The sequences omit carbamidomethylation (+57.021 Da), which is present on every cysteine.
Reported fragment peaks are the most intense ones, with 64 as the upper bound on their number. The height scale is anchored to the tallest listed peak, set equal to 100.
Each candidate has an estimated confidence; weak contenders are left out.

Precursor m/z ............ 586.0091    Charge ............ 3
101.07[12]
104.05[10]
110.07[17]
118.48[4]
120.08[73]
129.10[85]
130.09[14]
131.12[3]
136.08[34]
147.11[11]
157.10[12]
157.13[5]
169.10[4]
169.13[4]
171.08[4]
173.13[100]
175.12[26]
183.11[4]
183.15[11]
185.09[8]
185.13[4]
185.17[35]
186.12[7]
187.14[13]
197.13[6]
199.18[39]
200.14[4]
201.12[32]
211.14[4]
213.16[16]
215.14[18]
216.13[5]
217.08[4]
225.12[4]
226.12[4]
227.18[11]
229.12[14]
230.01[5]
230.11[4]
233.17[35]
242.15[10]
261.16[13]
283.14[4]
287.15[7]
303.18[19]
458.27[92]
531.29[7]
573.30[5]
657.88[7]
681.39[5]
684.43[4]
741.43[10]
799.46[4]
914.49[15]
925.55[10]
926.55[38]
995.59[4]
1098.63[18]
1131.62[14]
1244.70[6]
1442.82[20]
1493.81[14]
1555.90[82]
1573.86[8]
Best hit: TVLQYRPVLIDPVSR [99%]
PTMs: none
Molecular formula: C80H134N22O22
Monoisotopic mass: 1755.0043 Da
Share of listed intensity explained: 38%
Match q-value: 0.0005
Observed mass: 1755.005 Da
Peak assignments: Imm-Q (101.07), Imm-Y (136.08), a2 (173.13), y1 (175.12), b2-H2O (183.11), b2 (201.12), y4 (458.27), y5 (573.30), y11++ (657.88), y7 (799.46), y9 (995.59), y12 (1442.82), y13 (1555.90)

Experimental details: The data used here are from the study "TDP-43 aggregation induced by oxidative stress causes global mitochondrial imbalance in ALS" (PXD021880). The origin of the sample is Mus musculus. The enzyme used for digestion was trypsin. Note that the instrument was Q Exactive HF. The peak lists were processed by MaxQuant, which moves fragments of known charge to their 1+ m/z.